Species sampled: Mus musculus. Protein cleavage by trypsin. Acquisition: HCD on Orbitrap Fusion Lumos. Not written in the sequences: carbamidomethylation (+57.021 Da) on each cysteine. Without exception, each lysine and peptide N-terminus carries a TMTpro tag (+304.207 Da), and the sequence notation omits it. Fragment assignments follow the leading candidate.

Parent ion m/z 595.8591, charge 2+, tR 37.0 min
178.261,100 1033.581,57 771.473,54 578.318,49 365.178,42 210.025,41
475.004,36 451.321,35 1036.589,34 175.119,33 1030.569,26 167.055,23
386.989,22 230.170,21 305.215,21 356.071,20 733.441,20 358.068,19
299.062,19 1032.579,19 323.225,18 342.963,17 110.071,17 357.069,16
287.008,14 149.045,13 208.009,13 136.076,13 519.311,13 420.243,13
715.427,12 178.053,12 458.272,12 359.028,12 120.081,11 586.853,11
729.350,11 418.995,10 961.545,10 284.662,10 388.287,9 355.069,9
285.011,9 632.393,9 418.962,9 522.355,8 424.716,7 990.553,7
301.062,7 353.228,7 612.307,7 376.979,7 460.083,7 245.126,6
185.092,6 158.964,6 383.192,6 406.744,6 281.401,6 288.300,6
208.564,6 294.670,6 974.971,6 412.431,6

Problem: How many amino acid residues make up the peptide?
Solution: The peptide is 8 residues long.

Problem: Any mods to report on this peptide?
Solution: No, there is none to report.

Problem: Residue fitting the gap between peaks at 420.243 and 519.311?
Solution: The step is 99.068; valine (V) has residue mass 99.068 and matches it.

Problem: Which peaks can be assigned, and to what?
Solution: 175.119: y1 +R | 458.272: y4 +PVS | 771.473: y7 +VLT | 420.243: b1 +D | 519.311: b2 +V | 632.393: b3 +L | 733.441: b4 +T | 245.126: y2-17 | 715.427: b4-18 | 586.853: p-18^2 | 305.215: tag ion

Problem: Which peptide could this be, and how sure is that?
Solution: DVLTPVSR
Posterior probability: 95%

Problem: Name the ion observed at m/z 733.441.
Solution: Peak m/z 733.441 -> b4: the first 4 residues (DVLT), charge 1+.